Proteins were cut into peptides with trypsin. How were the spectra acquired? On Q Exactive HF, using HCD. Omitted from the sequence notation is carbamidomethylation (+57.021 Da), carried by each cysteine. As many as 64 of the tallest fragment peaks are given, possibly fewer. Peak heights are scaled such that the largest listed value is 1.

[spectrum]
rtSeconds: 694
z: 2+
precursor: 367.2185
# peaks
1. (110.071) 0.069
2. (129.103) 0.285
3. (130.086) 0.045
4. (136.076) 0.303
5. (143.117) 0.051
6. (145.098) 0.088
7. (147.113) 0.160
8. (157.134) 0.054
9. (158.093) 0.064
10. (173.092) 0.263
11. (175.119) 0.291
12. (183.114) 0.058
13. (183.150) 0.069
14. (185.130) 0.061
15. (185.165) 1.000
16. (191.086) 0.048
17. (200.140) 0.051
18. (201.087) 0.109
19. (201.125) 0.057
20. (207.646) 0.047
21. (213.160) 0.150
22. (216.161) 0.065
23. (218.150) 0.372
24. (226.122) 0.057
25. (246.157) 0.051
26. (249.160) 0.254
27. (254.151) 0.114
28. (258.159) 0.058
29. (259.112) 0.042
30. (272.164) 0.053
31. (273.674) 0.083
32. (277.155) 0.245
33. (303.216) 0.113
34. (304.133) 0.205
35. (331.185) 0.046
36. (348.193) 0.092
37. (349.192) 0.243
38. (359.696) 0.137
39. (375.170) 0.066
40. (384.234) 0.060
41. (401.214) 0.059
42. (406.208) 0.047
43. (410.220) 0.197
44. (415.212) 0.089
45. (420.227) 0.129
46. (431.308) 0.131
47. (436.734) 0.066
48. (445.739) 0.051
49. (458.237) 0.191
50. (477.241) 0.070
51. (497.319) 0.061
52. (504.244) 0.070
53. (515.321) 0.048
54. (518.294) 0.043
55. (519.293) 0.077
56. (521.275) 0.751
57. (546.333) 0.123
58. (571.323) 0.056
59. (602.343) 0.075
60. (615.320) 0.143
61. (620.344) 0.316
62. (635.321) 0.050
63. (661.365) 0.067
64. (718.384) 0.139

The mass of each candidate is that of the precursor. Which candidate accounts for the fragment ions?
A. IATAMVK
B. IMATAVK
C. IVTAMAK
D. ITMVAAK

Chosen: C (IVTAMAK). Matched b and y ions by option: 3 for A, 2 for B, 7 for C and 4 for D.

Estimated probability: 99%
Fragment ions: 129.103: y1-H2O, 130.086: y1-NH3, 147.113: y1, 185.165: a2, 200.140: y2-H2O, 201.125: y2-NH3, 213.160: b2, 218.150: y2, 304.133: internal-TAM, 349.192: y3, 375.170: internal-TAMA, 420.227: y4, 504.244: y5-NH3, 521.275: y5, 620.344: y6